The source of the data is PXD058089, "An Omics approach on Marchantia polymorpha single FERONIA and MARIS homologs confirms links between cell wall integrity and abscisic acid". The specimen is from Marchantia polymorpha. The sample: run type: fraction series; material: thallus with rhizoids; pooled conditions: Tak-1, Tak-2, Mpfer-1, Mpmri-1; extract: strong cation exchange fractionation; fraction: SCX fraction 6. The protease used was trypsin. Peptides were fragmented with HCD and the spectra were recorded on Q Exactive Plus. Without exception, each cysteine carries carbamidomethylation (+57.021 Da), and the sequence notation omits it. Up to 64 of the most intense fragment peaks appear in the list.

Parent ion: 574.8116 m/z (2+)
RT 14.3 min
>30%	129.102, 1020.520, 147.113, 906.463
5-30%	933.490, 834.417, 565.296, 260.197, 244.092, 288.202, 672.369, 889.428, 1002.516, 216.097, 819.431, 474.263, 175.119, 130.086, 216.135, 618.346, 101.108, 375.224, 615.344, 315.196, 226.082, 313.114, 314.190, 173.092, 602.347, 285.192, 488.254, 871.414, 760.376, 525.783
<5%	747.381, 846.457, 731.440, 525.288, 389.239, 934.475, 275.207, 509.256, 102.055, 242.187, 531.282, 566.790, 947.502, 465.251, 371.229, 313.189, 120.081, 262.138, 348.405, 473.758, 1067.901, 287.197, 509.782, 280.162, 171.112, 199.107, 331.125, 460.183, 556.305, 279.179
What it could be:
* KSVSETQELK - 99%
Mods: none | Chemical formula: C48H85N13O19 | Monoisotopic mass: 1147.6085 Da | Error: +0.2 ppm | Intensity explained: 53% | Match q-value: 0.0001 | Observed mass: 1147.609 Da
Peak assignments: {"101.108": "a1", "102.055": "imm(E)", "129.102": "y1-H2O", "130.086": "y1-NH3", "147.113": "y1", "199.107": "b2-NH3", "216.135": "b2", "242.187": "y2-H2O", "260.197": "y2", "371.229": "y3-H2O", "389.239": "y3", "531.282": "b5", "618.346": "y5", "747.381": "y6", "760.376": "b7", "834.417": "y7", "871.414": "b8-H2O", "889.428": "b8", "933.490": "y8", "1002.516": "b9", "1020.520": "y9"}
Probably mixed in: NESFGPGGEKK [z=2] - b2 244.092, y2 275.207, b3 331.125, y6 615.344, y7 672.369, y8 819.431, y9 906.463